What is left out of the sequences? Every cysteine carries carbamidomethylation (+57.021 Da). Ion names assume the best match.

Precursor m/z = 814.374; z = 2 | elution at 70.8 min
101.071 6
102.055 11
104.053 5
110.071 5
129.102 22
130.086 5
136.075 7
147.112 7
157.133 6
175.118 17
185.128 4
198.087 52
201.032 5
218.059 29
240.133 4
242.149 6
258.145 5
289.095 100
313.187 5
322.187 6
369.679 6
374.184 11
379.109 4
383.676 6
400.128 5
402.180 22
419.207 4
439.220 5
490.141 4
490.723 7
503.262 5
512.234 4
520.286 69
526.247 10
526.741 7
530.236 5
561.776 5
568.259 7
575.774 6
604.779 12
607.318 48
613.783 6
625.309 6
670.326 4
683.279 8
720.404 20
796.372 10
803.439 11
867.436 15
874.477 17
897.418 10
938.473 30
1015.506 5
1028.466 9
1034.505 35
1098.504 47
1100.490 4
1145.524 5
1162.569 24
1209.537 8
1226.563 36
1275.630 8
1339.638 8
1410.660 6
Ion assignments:
ion	m/z
b3	289.095
y4	520.286
y5	607.318
y9	1098.504
y10	1226.563
y9-CH4SO	1034.505
y8	938.473
b2	218.059
y10-CH4SO	1162.569
b4	402.180
y6	720.404
y1	175.118
y8-CH4SO	874.477
y7	867.436
y10-H2O^2	604.779
y7-CH4SO	803.439
a4	374.184
y10-NH3	1209.537
y11	1339.638
LQ internal	242.149
y2	322.187
y10^2	613.783
AL-CO internal	157.133
immonium Q	101.071
immonium M	104.053
y4-NH3	503.262
b5	530.236
ALQ internal	313.187
AL internal	185.128
y11^2	670.326
CAM[Oxidation] internal	379.109
Possible identities:
  GCALQCAM[Oxidation]LSPTFR (confidence 99%)
Share of listed intensity explained: 70%
Protein: Uncharacterized protein (AXG93_209s1180, A0A176VHK3)
Species: Marchantia polymorpha
Observed mass: 1626.733 Da

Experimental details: The origin of the sample is Marchantia polymorpha. Enzymatic digestion was performed using trypsin. The mass spectrometer used was Q Exactive Plus, with HCD as the fragmentation method.